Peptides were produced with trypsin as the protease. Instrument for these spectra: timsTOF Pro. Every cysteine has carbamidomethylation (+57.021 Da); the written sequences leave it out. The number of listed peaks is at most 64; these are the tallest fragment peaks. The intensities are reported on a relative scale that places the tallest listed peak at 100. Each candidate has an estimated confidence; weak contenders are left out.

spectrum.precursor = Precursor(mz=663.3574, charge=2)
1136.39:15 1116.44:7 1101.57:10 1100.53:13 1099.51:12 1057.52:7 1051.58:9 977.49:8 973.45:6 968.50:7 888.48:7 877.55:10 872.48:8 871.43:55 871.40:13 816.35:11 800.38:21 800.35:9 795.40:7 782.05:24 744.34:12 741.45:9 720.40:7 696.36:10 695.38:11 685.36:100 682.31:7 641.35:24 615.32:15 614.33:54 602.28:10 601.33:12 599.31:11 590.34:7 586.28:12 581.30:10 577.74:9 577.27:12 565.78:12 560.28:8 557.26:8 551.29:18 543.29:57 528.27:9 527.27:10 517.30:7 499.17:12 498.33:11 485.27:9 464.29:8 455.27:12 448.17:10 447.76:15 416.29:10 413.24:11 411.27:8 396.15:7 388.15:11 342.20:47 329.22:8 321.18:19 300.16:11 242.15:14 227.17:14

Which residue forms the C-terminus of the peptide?
Arginine, symbol R.

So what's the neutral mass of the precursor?
1324.700 Da, calculated as (m/z − 1.00728) × 2.

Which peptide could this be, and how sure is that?
LLDLADAAPAEAR
Conf.: 99%

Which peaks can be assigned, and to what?
b_2 at 227.17; b_3 at 342.20; int(LDLA) at 413.24; y_5 at 543.29; y_6 at 614.33; b_6 at 641.35; y_7 at 685.36; y_8 at 800.38; y_9 at 871.43

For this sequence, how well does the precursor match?
Error +1.2 ppm vs. calculated m/z 663.3566.

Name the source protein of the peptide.
Uncharacterized protein (CCNA_00236, A0A0H3C339), residues 229 to 241.

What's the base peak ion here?
m/z 685.36 = y_7; the last 7 residues (AAPAEAR), charge 1+.